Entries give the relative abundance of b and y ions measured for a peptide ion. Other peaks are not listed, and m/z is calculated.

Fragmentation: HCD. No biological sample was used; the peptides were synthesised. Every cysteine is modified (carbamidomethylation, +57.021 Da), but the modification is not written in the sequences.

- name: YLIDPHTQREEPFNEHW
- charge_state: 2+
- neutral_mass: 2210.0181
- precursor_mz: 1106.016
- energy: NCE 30
ProductMz;Rel. Int.;Ion
853.887;1000;y(13)++
342.156;325;y(2)+
829.363;207;y(6)+
277.155;165;b(2)+
1003.971;124;b(16)++
1382.670;120;b(11)+
935.442;87;b(15)++
585.242;61;y(4)+
505.266;59;b(4)+
911.401;56;y(14)++
471.199;53;y(3)+
1472.655;40;y(11)+
739.377;32;b(6)+
805.361;32;y(12)++
967.943;31;y(15)++
870.921;31;b(14)++
1706.767;23;y(13)+
1243.549;19;y(9)+
1371.608;17;y(10)+
1869.877;17;b(15)+
958.405;16;y(7)+
1124.585;15;b(9)+
1740.834;14;b(14)+
840.425;14;b(7)+
390.239;13;b(3)+
732.310;13;y(5)+
740.365;13;b(12)++
205.097;12;y(1)+

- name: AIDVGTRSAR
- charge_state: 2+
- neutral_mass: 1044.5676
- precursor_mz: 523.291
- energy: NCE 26
ProductMz;Rel. Int.;Ion
373.717;1000;y(7)++
871.463;99;b(9)+
175.119;91;y(1)+
300.155;41;b(3)+
431.230;30;y(8)++
185.128;28;b(2)+
861.454;24;y(8)+
324.183;18;y(6)++

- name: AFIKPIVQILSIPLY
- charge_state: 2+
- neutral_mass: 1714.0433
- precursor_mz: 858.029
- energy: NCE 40
ProductMz;Rel. Int.;Ion
392.218;1000;y(3)+
295.165;600;y(2)+
897.556;573;b(8)+
219.113;417;b(2)+
769.497;360;b(7)+
670.429;219;b(6)+
332.197;195;b(3)+
1010.640;182;b(9)+
449.281;167;b(8)++
182.081;150;y(1)+
557.345;75;b(5)+
505.302;53;y(4)+
460.292;52;b(4)+
385.252;36;b(7)++
662.424;33;b(12)++
1210.756;24;b(11)+
505.823;18;b(9)++

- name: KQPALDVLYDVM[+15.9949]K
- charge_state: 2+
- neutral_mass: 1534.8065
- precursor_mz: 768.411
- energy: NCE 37
ProductMz;Rel. Int.;Ion
294.148;1000;y(2)+
257.161;951;b(2)+
508.244;913;y(4)+
671.307;701;y(5)+
1279.660;670;y(11)+
393.217;637;y(3)+
784.391;513;y(6)+
998.486;428;y(8)+
147.113;364;y(1)+
883.459;269;y(7)+
752.430;230;b(7)+
1143.604;172;b(10)+
1111.570;159;y(9)+
1182.608;136;y(10)+
865.514;72;b(8)+
695.358;56;b(12)++
425.251;52;b(4)+
640.334;51;y(11)++

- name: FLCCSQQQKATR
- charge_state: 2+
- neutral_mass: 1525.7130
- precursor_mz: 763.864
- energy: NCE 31
ProductMz;Rel. Int.;Ion
633.788;1000;y(10)++
1266.568;470;y(10)+
1106.537;431;y(9)+
946.506;330;y(8)+
690.330;303;y(11)++
347.204;271;y(3)+
731.416;190;y(6)+
475.299;177;y(4)+
421.190;168;b(3)+
261.160;167;b(2)+
859.474;164;y(7)+
603.357;163;y(5)+
276.167;143;y(2)+
175.119;115;y(1)+
553.772;103;y(9)++
581.221;27;b(4)+
924.370;27;b(7)+
1352.609;26;b(11)+
1251.561;25;b(10)+
473.757;23;y(8)++
796.312;18;b(6)+
1052.429;18;b(8)+
668.253;13;b(5)+

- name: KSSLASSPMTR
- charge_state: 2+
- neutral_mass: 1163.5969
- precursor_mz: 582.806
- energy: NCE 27
ProductMz;Rel. Int.;Ion
749.361;1000;y(7)+
1036.509;1000;y(10)+
678.324;832;y(6)+
949.477;652;y(9)+
504.260;338;y(4)+
591.292;281;y(5)+
416.250;259;b(4)+
216.134;248;b(2)+
862.445;235;y(8)+
175.119;164;y(1)+
487.287;153;b(5)+
661.352;112;b(7)+
303.166;73;b(3)+
475.242;29;y(9)++
990.492;29;b(10)+

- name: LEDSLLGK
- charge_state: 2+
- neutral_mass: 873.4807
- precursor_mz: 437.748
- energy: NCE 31
ProductMz;Rel. Int.;Ion
632.361;1000;y(6)+
761.404;722;y(7)+
204.134;311;y(2)+
243.134;311;b(2)+
317.218;269;y(3)+
517.334;173;y(5)+
147.113;104;y(1)+
445.193;65;b(4)+
358.161;59;b(3)+
430.302;53;y(4)+
558.277;33;b(5)+

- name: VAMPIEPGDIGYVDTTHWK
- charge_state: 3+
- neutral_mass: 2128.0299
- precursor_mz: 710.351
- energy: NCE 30
ProductMz;Rel. Int.;Ion
171.113;1000;b(2)+
610.309;904;y(10)++
744.859;724;y(13)++
787.373;616;y(6)+
914.449;470;y(16)++
886.442;372;y(7)+
1488.712;347;y(13)+
1106.526;303;y(9)+
672.346;245;y(5)+
333.192;221;y(2)+
809.381;188;y(14)++
147.113;177;y(1)+
443.725;136;y(7)++
910.434;129;b(9)+
470.251;105;y(3)+
1219.611;101;y(10)+
1049.505;96;y(8)+
553.767;93;y(9)++
525.256;86;y(8)++
641.333;85;b(6)+
571.299;85;y(4)+
302.153;82;b(3)+
696.333;76;y(12)++